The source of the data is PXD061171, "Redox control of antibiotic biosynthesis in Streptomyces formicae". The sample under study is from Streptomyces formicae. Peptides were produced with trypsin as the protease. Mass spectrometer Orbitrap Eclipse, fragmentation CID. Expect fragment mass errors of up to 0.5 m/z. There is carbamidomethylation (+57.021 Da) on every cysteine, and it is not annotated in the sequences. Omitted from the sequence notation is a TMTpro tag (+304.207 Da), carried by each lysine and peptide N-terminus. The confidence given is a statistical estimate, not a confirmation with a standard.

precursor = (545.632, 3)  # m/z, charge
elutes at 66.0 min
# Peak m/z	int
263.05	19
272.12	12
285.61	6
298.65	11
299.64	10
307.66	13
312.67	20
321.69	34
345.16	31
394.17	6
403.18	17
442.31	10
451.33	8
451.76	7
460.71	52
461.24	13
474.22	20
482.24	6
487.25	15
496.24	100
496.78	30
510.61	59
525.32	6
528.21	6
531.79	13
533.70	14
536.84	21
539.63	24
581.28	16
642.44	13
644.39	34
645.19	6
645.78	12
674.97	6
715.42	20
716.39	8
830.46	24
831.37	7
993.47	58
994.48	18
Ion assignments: 345.16 y3 +GLR, 474.22 y4 +E, 644.39 y6 +VA, 715.42 y7 +A, 830.46 y8 +D, 993.47 y9 +Y, 442.31 b1 +H, 272.12 b2(2+) +T, 642.44 b3 +V, 321.69 b3(2+), 403.18 b4(2+) +Y, 460.71 b5(2+) +D, 496.24 b6(2+) +A, 581.28 b8(2+) +VA, 645.78 b9(2+) +E, 528.21 y5-17, 525.32 b2-18, 487.25 b6-18(2+), 536.84 b7-18(2+), 539.63 p-18(3+), 645.19 y6 isotope, 716.39 y7 isotope, 831.37 y8 isotope, 994.48 y9 isotope
Assignment: HTVYDAVAEGLR
Confidence: near certain
PTMs: only the fixed ones
Molecular formula: C66[13C]7H116N18[15N]2O22
Calculated mass: 1633.8749 Da
Explained intensity: 70%
Bonds covered: 8 of 11
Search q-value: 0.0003
Precursor neutral mass: 1633.874 Da
Order taken from the database: V7-A8, G10-R12